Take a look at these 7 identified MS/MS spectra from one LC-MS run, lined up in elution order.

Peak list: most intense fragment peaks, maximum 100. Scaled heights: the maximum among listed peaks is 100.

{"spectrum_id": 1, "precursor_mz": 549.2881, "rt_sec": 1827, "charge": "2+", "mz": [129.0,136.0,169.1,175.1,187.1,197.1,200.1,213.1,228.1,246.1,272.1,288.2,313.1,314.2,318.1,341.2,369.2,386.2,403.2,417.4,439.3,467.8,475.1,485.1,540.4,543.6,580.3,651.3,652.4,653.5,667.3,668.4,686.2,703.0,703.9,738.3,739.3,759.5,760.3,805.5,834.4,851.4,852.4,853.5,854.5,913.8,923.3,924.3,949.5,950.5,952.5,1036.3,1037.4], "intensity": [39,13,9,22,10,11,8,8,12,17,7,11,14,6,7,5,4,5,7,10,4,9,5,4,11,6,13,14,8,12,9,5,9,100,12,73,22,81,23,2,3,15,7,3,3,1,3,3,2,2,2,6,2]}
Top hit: SGTISAYELR isolated at M+1 (prob. 99%)
Chemical formula: C47H77N13O17
From protein: Calpain-1 catalytic subunit (capn11.L, Q6PAF2)
Protein's organism: Xenopus laevis
Measured neutral mass: 1096.562 Da (M+1 peak)
Interpreted peaks:
m/z 136.0: Imm-Y
m/z 175.1: y1
m/z 228.1: b3-H2O
m/z 246.1: b3
m/z 288.2: y2
m/z 341.2: b4-H2O
m/z 417.4: y7-H2O 2+ or y3
m/z 467.8: y8-H2O 2+
m/z 580.3: y4
m/z 651.3: y5
m/z 738.3: y6
m/z 739.3: y6 isotope
m/z 834.4: y7-NH3
m/z 851.4: y7
m/z 852.4: y7 isotope
m/z 952.5: y8

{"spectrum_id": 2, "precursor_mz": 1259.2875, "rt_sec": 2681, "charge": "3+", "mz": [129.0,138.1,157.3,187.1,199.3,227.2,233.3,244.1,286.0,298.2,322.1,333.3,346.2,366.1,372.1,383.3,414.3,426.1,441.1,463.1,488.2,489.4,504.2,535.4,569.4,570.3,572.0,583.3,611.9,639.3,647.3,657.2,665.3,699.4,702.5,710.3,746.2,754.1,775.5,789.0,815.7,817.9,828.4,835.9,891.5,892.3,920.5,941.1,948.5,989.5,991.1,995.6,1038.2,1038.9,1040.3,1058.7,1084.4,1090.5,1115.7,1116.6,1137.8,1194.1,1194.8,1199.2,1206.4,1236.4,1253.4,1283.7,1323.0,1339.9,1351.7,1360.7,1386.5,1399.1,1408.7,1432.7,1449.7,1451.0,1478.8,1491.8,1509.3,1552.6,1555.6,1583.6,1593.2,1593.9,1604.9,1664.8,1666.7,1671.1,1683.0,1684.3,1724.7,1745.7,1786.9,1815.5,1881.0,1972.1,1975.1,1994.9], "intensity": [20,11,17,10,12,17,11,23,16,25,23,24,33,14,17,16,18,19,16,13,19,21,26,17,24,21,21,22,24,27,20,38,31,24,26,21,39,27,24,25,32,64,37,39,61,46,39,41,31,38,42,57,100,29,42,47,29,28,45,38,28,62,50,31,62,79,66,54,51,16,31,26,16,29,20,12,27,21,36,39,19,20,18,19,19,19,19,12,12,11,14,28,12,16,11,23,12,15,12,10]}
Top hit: LIAASSRPNQPNAEGQFVVLSSSQSEESDVGEEGKK isolated at M+1 (prob. 98%)
Chemical formula: C158H256N46O61
From protein: DCC-interacting protein 13-alpha (appl1.L, Q6P9I3)
Protein's organism: Xenopus laevis
Measured neutral mass: 3774.841 Da (M+1 peak)
Interpreted peaks:
m/z 138.1: y2 2+
m/z 298.2: b3
m/z 572.0: y5-H2O
m/z 647.3: y6 or y12 2+
m/z 665.3: y19 3+
m/z 699.4: b7
m/z 746.2: y7
m/z 817.9: b16 2+
m/z 891.5: b17 2+
m/z 941.1: b18 2+
m/z 948.5: y9
m/z 1038.2: b10 or b20-H2O 2+
m/z 1090.5: b21 2+
m/z 1206.4: y11
m/z 1449.7: b14
m/z 1555.6: b30-H2O 2+
m/z 1593.2: b31 2+
m/z 1881.0: b18

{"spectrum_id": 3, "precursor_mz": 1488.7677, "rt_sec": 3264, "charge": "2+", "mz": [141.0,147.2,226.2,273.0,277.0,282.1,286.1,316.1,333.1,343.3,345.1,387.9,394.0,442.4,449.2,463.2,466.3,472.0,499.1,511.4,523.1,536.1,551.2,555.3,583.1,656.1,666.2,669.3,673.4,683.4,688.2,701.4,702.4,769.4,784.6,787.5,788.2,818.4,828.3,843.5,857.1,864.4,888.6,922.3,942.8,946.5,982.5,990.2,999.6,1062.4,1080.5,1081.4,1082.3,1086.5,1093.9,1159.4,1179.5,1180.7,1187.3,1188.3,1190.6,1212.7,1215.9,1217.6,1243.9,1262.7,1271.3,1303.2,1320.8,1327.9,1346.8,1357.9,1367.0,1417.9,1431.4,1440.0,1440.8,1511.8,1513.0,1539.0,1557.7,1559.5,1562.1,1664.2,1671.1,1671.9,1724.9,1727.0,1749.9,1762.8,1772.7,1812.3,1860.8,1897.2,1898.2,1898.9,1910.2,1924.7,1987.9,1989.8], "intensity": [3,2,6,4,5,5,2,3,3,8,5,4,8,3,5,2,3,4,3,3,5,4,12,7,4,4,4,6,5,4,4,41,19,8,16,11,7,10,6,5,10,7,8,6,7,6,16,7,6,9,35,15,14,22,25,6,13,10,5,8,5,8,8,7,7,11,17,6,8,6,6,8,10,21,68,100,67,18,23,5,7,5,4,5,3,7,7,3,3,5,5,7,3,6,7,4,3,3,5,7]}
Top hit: KPLPDHVSIVEPKDEIVPTT[Phospho]PISEQK (prob. 95%)
Chemical formula: C130H215N32O45P
Error: -1.6 ppm
Measured neutral mass: 2975.521 Da
Interpreted peaks:
m/z 147.2: y1
m/z 226.2: b2
m/z 551.2: b5
m/z 683.4: y6-H2O
m/z 701.4: y6
m/z 702.4: y6 isotope
m/z 769.4: b7-H2O
m/z 787.5: b7
m/z 864.4: y7-H2O
m/z 982.5: y9-H3PO4
m/z 1080.5: y9
m/z 1081.4: y9 isotope
m/z 1086.5: b10
m/z 1179.5: y10
m/z 1180.7: y10 isotope
m/z 1271.3: y22 2+
m/z 1440.0: prec-H3PO4 2+

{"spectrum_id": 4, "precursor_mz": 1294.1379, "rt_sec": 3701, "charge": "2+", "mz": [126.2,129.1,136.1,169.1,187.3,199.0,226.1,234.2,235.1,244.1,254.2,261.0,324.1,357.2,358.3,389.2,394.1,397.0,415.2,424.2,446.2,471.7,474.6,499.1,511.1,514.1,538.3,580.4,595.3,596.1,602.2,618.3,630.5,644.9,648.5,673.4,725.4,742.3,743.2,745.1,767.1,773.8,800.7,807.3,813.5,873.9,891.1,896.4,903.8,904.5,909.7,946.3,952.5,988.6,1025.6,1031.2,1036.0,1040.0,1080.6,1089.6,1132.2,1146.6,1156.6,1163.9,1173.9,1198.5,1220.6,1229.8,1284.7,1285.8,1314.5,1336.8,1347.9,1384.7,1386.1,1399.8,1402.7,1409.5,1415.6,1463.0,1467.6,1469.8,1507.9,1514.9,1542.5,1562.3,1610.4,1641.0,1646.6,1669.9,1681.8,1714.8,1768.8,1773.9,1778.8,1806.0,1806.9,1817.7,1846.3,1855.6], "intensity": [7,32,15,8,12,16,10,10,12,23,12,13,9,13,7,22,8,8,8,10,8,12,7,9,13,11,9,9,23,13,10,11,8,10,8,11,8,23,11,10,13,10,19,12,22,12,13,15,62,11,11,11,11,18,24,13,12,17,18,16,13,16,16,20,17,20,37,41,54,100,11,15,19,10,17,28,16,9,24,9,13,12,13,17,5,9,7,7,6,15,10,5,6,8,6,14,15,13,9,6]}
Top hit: SFSSVGTDHRDLLASSLAFGNYNK isolated at M+1 (prob. 99%)
Chemical formula: C113H172N32O38
Measured neutral mass: 2586.261 Da (M+1 peak)
Interpreted peaks:
m/z 129.1: y1-H2O
m/z 136.1: Imm-Y
m/z 235.1: b2
m/z 244.1: y2-NH3
m/z 424.2: y3
m/z 538.3: y4
m/z 595.3: y5
m/z 648.5: b7-H2O
m/z 725.4: y6-NH3
m/z 742.3: y6
m/z 743.2: y6 isotope
m/z 813.5: y7
m/z 903.8: y16 2+
m/z 1040.0: y19 2+
m/z 1089.6: y20 2+
m/z 1220.6: b23 2+
m/z 1469.8: b14-NH3
m/z 1773.9: b17
m/z 1806.0: y16
m/z 1806.9: y16 isotope

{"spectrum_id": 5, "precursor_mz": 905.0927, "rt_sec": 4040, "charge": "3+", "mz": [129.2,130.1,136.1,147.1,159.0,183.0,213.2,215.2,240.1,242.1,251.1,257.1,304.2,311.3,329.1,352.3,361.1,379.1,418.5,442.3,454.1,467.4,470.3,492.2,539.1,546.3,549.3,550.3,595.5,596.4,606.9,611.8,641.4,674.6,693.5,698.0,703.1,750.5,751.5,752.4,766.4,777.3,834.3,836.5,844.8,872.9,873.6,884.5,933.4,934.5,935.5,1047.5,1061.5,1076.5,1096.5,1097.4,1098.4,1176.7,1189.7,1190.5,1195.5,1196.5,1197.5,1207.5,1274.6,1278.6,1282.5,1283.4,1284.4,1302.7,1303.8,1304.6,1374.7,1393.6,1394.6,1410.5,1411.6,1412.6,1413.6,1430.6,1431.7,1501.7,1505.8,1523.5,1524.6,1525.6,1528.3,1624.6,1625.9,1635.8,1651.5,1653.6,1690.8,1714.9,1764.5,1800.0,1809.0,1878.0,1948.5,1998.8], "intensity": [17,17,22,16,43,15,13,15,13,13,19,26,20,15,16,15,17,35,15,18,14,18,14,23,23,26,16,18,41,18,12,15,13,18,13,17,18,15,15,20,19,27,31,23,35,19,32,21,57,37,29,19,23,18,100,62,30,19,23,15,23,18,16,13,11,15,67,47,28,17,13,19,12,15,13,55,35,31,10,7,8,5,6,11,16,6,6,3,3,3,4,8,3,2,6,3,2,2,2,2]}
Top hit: IHQLGPGMVQQIQSVCSECQGQGER isolated at M+1 (prob. 98%)
Chemical formula: C110H182N36O38S3
From protein: DnaJ homolog subfamily A member 1 (dnaja1.L, Q8AVG6)
Protein's organism: Xenopus laevis
Measured neutral mass: 2712.256 Da (M+1 peak)
Interpreted peaks:
m/z 251.1: b2
m/z 304.2: y2
m/z 352.3: b7 2+
m/z 361.1: y3
m/z 379.1: b3
m/z 467.4: b9 2+
m/z 492.2: b4
m/z 546.3: y5
m/z 549.3: b5
m/z 595.5: b11 2+
m/z 750.5: b14-H2O 2+
m/z 777.3: y7
m/z 834.3: b8
m/z 933.4: b9
m/z 934.5: b9 isotope
m/z 1061.5: b10
m/z 1096.5: y10
m/z 1097.4: y10 isotope
m/z 1176.7: b22 2+
m/z 1189.7: b11
m/z 1190.5: b11 isotope
m/z 1195.5: y11
m/z 1196.5: y11 isotope
m/z 1282.5: y12
m/z 1283.4: y12 isotope
m/z 1302.7: b12
m/z 1303.8: b12 isotope
m/z 1393.6: y13-NH3
m/z 1394.6: y13-NH3 isotope
m/z 1410.5: y13
m/z 1411.6: y13 isotope
m/z 1430.6: b13
m/z 1523.5: y14
m/z 1651.5: y15

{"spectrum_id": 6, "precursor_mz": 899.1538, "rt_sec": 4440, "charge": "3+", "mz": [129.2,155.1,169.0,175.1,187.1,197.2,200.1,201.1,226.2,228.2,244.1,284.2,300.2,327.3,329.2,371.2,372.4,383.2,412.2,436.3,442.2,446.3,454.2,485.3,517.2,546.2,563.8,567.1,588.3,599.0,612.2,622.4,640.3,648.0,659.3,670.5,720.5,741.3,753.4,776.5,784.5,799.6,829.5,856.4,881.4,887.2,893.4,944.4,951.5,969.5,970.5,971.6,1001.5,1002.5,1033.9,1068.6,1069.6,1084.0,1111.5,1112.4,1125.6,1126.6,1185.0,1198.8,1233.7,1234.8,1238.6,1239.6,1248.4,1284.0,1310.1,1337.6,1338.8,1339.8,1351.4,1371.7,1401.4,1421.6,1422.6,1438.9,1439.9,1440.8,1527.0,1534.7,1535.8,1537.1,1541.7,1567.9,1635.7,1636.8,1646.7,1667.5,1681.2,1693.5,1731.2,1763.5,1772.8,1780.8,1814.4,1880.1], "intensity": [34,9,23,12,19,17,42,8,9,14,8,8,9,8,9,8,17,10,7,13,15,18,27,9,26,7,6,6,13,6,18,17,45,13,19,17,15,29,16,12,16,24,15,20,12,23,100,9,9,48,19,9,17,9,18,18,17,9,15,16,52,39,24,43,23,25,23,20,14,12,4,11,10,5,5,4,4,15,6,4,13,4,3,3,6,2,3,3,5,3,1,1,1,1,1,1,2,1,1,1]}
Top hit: QATEQAKEEIKTVLGVLDSHLQTR isolated at M+1 (prob. 98%)
Chemical formula: C115H196N34O40
Measured neutral mass: 2694.440 Da (M+1 peak)
Interpreted peaks:
m/z 175.1: y1
m/z 200.1: b2
m/z 284.2: b3-NH3
m/z 371.2: y6 2+
m/z 412.2: b4-H2O
m/z 485.3: y8 2+
m/z 517.2: y4
m/z 612.2: b6-NH3
m/z 741.3: y6
m/z 776.5: b14-H2O 2+
m/z 856.4: y7
m/z 951.5: y8-H2O
m/z 969.5: y8
m/z 970.5: y8 isotope
m/z 1033.9: y18 2+
m/z 1068.6: y9
m/z 1111.5: b10-NH3
m/z 1125.6: y10
m/z 1126.6: y10 isotope
m/z 1238.6: y11
m/z 1239.6: y11 isotope
m/z 1248.4: y22 2+
m/z 1284.0: y23 2+
m/z 1337.6: y12
m/z 1438.9: y13

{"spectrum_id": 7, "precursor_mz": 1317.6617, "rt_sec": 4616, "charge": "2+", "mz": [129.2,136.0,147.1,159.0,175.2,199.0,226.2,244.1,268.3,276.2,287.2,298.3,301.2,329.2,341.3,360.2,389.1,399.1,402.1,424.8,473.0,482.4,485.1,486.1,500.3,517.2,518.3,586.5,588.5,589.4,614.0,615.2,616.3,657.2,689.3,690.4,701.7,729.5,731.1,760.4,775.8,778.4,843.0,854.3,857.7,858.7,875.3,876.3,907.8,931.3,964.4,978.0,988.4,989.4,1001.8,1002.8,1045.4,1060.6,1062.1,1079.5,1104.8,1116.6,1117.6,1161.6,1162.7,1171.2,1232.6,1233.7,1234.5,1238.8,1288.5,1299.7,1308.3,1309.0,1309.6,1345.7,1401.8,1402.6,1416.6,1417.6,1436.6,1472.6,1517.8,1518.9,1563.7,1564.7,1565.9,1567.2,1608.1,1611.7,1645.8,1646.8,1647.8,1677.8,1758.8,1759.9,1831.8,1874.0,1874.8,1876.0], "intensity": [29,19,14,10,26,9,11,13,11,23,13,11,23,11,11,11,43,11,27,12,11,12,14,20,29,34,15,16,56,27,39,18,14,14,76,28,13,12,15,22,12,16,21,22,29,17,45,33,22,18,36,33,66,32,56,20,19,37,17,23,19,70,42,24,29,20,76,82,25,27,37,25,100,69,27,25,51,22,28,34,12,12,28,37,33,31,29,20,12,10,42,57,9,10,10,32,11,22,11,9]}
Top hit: TGQDTEKDLGATAIATEEITAQLEK isolated at M+1 (prob. 99%)
Chemical formula: C110H185N29O45
Measured neutral mass: 2633.309 Da (M+1 peak)
Interpreted peaks:
m/z 129.2: y1-H2O
m/z 147.1: y1
m/z 159.0: b2
m/z 276.2: y2
m/z 287.2: b3
m/z 389.1: y3
m/z 402.1: b4
m/z 485.1: b5-H2O
m/z 486.1: b5-NH3
m/z 500.3: y4-NH3
m/z 517.2: y4
m/z 518.3: y4 isotope
m/z 588.5: y5
m/z 589.4: y5 isotope
m/z 689.3: y6
m/z 690.4: y6 isotope
m/z 760.4: b7
m/z 875.3: b8
m/z 931.3: y8
m/z 988.4: b9
m/z 989.4: b9 isotope
m/z 1001.8: y19 2+
m/z 1045.4: b10
m/z 1060.6: y9
m/z 1116.6: b11 or y21 2+
m/z 1161.6: y10
m/z 1232.6: y11
m/z 1288.5: b13
m/z 1308.3: prec-H2O 2+
m/z 1309.0: prec-NH3 2+
m/z 1345.7: y12
m/z 1401.8: b14
m/z 1402.6: b14 isotope
m/z 1416.6: y13
m/z 1472.6: b15
m/z 1517.8: y14
m/z 1645.8: y16
m/z 1758.8: y17
m/z 1831.8: b18
m/z 1874.0: y18
m/z 1874.8: y18 isotope

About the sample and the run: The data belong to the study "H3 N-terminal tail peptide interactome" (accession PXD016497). Taxon: Xenopus laevis. Sample details: material: egg extract; extract: biotinylated H3.3 N-terminal tail peptide pull-down, streptavidin beads. Proteins were subjected to digestion with trypsin. Acquisition details: instrument Orbitrap Fusion, fragmentation HCD. Low-resolution MS/MS; allow 0.5 m/z on fragment masses.